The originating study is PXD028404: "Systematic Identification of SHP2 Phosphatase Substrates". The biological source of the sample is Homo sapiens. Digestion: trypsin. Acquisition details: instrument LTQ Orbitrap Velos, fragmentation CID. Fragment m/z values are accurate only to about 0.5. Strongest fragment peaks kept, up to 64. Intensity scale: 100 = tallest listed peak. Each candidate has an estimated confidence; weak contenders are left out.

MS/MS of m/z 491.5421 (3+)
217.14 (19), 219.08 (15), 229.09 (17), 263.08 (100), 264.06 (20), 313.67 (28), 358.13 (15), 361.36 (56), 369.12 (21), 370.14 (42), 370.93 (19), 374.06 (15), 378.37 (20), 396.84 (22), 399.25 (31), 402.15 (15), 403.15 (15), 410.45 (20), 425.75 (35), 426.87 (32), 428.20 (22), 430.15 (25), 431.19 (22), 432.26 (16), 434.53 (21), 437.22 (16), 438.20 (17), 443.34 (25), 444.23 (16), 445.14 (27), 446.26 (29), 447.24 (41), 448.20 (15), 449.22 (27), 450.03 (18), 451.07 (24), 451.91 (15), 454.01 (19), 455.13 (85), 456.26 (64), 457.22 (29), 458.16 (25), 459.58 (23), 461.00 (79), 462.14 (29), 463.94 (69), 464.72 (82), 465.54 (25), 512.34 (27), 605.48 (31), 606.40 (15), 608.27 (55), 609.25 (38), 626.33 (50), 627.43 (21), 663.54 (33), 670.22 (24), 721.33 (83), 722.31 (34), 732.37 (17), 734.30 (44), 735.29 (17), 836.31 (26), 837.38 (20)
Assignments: y3 +DHK = 399.25, y4 +I = 512.34, y5 +N = 626.33, y5^2 = 313.67, y6^2 +I = 370.14, y10^2 = 663.54, b2 +M[+15.9949]D = 263.08, b5 +Y[+79.9663]VE = 734.30, y5 isotope = 627.43, b5 isotope = 735.29
Best candidate: M[+15.9949]DY[+79.9663]VEINIDHK (99%)
Precursor mass error: -0.7 ppm
Explained intensity: 20%
Cleavages seen: 6 of 10
Species: Homo sapiens
Measured neutral mass: 1471.604 Da
Order taken from the database: Y3-E5, D9-K11